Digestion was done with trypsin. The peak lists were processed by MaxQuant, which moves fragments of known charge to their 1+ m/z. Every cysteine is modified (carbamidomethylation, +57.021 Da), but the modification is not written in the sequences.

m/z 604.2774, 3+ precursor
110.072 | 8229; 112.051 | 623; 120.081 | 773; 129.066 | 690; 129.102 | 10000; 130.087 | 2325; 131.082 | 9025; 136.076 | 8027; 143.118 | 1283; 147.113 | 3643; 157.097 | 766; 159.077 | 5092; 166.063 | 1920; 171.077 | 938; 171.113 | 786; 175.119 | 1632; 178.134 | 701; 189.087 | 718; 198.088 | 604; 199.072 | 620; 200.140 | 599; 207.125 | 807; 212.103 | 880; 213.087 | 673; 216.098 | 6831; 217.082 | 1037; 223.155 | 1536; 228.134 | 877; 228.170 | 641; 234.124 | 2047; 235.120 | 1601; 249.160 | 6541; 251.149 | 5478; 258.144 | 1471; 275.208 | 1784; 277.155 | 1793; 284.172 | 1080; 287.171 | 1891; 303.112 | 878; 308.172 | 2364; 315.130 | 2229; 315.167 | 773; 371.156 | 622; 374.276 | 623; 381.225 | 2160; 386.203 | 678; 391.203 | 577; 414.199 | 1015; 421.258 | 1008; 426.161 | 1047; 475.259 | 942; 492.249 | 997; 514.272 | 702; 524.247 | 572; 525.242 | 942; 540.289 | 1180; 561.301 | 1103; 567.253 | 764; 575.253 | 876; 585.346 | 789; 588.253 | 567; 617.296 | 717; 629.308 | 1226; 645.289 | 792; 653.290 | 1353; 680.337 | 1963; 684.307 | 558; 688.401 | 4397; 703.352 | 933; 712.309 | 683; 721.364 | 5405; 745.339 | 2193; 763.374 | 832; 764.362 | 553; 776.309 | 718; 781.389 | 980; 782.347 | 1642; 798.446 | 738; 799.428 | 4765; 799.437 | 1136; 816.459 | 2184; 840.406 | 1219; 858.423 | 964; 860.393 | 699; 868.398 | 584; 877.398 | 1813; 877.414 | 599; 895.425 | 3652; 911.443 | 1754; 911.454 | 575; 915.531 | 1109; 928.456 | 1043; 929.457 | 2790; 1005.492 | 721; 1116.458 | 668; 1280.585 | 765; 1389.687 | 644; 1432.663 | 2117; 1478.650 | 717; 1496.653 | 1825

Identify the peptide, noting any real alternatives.
  SAGVSEM[+15.9949]QFHPENPHK 0.99

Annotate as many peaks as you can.
- y1, 147.113
- y2, 284.172
- y3, 381.225
- y6, 721.364
- y7, 858.423
- y8, 1005.492
- y10, 1280.585
- y12, 1496.653
- b2, 159.077
- b3, 216.098
- b4, 315.167
- y1-H2O, 129.102
- y1-NH3, 130.087
- y6-H2O, 703.352
- y7-H2O, 840.406
- y12-CH4SO, 1432.663
- y12-H2O, 1478.650
- b3-H2O, 198.088
- a2, 131.082
- a4, 287.171
- int. AGV, 228.134
- imm H, 110.072
- imm F, 120.081